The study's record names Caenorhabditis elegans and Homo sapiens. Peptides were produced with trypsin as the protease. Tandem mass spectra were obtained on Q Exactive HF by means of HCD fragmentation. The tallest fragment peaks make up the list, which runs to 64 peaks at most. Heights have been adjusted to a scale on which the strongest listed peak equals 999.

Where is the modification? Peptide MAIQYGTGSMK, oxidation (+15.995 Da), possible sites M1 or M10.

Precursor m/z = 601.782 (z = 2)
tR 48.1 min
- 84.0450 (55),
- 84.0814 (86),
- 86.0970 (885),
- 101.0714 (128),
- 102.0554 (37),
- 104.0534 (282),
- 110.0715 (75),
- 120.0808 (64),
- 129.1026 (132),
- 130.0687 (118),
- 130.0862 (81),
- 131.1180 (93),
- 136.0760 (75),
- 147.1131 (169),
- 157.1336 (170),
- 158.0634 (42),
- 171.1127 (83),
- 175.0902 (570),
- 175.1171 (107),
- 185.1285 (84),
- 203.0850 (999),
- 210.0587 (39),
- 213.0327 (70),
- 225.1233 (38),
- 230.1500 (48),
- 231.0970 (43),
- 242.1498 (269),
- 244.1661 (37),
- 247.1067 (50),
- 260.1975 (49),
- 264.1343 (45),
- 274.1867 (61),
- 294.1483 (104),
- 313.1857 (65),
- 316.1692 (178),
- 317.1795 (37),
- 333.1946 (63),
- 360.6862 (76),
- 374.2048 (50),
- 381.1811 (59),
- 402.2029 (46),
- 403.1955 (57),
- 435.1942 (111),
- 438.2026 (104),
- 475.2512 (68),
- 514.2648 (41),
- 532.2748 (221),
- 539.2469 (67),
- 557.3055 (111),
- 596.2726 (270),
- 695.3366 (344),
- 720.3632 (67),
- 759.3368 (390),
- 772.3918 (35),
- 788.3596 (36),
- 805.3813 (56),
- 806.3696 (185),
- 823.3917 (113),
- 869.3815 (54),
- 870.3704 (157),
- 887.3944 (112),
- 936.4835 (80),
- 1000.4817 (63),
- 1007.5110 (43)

The ions b2 at 203.0850, y6 at 596.2726 and y7 at 759.3368 fit M10 and not M1. With the modification at M10, the peptide reads MAIQYGTGSM[+15.9949]K.

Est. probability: 0.99
Ion assignments:
- b2, 203.0850
- L/I immonium, 86.0970
- a2, 175.0902
- y7, 759.3368
- y7-CH4SO, 695.3366
- M immonium, 104.0534
- y6, 596.2726
- int IQ, 242.1498
- y6-CH4SO, 532.2748
- b3, 316.1692
- int AI-CO, 157.1336
- y1, 147.1131
- y8-NH3, 870.3704
- y1-H2O, 129.1026
- Q immonium, 101.0714
- y8-CH4SO, 823.3917
- y8, 887.3944
- y8-H2O^2+, 435.1942
- y2, 294.1483
- y4, 438.2026
- K-NH3 immonium, 84.0814
- int AI, 185.1285
- y1-NH3, 130.0862
- y9-CH4SO, 936.4835
- Y immonium, 136.0760
- y5-CH4SO, 475.2512
- y5, 539.2469
- int AIQ, 313.1857
- y9, 1000.4817
- y3, 381.1811
- Q-NH3 immonium, 84.0450
- y8-H2O, 869.3815
- y4-CH4SO, 374.2048
- y2-CH4SO, 230.1500
- y10-CH4SO, 1007.5110